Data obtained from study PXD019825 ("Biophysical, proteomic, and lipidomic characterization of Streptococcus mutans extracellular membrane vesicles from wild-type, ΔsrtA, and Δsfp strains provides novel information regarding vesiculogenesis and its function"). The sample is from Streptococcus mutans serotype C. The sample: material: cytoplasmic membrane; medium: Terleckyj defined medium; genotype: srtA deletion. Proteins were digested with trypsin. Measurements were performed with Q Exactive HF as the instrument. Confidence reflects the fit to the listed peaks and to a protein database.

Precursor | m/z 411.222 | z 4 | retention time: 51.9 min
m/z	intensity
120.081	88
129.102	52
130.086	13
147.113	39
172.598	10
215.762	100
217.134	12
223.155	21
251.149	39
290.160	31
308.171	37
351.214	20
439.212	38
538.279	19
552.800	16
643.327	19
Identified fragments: 120.081 = F immonium | 129.102 = y1-H2O | 130.086 = y1-NH3 | 147.113 = y1 | 223.155 = a2 | 251.149 = b2 | 290.160 = b3-H2O | 308.171 = b3 | 439.212 = b4 | 538.279 = b5 | 552.800 = y9++
Match: HIGMVFQRPNPFAK, 90%
Modifications: none; Backbone bonds with an ion: 5 of 13; Neutral mass: 1640.859 Da; Stretches of unproven order: H1-I2, F6-A13